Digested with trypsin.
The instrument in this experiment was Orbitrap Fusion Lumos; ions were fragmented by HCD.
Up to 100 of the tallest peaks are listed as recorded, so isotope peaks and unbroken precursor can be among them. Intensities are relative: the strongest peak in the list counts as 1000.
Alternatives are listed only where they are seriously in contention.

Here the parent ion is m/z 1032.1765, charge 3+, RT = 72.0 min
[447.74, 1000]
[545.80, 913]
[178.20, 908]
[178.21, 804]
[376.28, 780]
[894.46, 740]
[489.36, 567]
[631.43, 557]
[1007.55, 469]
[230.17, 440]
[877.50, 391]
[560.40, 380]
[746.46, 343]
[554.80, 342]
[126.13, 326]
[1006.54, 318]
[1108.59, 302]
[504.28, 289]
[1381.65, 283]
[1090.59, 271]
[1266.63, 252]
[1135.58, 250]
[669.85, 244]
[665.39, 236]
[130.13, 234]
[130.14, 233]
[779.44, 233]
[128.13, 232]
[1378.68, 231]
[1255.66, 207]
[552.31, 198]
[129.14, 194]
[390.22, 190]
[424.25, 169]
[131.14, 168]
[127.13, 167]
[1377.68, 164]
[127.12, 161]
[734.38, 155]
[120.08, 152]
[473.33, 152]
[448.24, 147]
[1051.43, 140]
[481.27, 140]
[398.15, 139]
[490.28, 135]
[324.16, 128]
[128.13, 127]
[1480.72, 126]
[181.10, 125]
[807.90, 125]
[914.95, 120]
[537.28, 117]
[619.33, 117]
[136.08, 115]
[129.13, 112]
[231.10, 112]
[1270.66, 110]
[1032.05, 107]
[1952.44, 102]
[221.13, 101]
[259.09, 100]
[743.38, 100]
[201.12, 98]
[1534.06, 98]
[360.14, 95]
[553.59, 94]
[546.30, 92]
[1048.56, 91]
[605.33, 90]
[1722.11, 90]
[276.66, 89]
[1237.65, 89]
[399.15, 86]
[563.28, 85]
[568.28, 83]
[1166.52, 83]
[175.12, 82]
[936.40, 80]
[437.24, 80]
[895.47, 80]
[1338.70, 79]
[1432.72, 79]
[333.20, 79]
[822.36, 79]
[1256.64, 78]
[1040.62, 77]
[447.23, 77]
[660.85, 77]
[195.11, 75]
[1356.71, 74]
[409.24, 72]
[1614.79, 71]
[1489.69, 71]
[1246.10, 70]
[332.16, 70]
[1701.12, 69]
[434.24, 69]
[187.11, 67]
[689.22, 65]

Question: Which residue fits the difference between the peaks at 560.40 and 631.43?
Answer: The two peaks differ by 71.03; this matches alanine (A), residue mass 71.04.

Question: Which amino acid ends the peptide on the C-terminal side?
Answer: Residue: lysine (K).

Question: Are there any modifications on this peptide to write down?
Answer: Yes, as follows: a TMT 6/10/11-plex tag on the N-terminus and a TMT 6/10/11-plex tag on K24.

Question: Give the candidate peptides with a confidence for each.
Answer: [+229.1629]-GHGALNDLTFTEEVDMEEMDAALK[+229.1629] (very high)

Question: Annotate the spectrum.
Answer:
- 120.08: immonium F
- 126.13: tag reporter
- 127.12: tag reporter
- 127.13: tag reporter
- 128.13: tag reporter
- 128.13: tag reporter
- 129.13: tag reporter
- 129.14: tag reporter
- 130.13: tag reporter
- 130.14: tag reporter
- 131.14: tag reporter
- 230.17: whole tag
- 231.10: internal TE
- 259.09: internal EE
- 276.66: b4 2+
- 333.20: b5 2+
- 360.14: internal TEE
- 376.28: y1
- 390.22: b6 2+
- 424.25: b2
- 447.74: b7 2+
- 448.24: b7 2+ M+1
- 481.27: b3
- 489.36: y2
- 504.28: b8 2+
- 545.80: b9-H2O 2+
- 546.30: b9-H2O 2+ M+1
- 552.31: b4
- 554.80: b9 2+
- 560.40: y3
- 619.33: b10-H2O 2+
- 631.43: y4
- 665.39: b5
- 669.85: b11-H2O 2+
- 734.38: b12-H2O 2+
- 743.38: b12 2+
- 746.46: y5
- 779.44: b6
- 807.90: b13 2+
- 877.50: y6
- 894.46: b7
- 895.47: b7 M+1
- 914.95: b15 2+
- 1006.54: y7
- 1007.55: b8
- 1090.59: b9-H2O
- 1108.59: b9
- 1135.58: y8
- 1166.52: b19-NH3 2+
- 1237.65: b10-H2O
- 1255.66: b10
- 1266.63: y9
- 1338.70: b11-H2O
- 1356.71: b11
- 1381.65: y10
- 1480.72: y11
- 1614.79: b13